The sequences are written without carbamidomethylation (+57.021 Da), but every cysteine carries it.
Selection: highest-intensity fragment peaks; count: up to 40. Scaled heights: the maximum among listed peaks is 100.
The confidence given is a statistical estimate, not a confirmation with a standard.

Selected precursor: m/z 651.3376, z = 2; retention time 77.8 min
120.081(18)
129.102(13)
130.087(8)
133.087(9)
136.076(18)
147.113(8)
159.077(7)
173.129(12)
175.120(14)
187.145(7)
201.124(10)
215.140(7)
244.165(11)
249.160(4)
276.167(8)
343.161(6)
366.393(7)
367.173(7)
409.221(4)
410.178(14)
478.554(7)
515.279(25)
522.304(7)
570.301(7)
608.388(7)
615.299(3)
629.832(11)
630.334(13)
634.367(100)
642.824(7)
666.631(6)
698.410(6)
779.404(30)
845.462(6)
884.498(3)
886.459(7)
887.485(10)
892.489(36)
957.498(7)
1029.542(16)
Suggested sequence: (carb)-TQHLQELFSR 0.99
PTMs: carbamylation on the N-terminus; Theoretical neutral mass: 1300.6524 Da; Taxon: Homo sapiens; Measured neutral mass: 1300.661 Da; Stretches of unproven order: T1-Q2, Q5-E6, F8-S9
Ion assignments:
120.081: F immonium
175.120: y1
409.221: y3
410.178: b3
515.279: y8²⁺
522.304: y4
570.301: y9-H2O²⁺
642.824: prec-NH3²⁺
779.404: y6
892.489: y7
1029.542: y8

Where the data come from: Species sampled: Homo sapiens. Digestion of the proteins employed trypsin. Fragmented by HCD.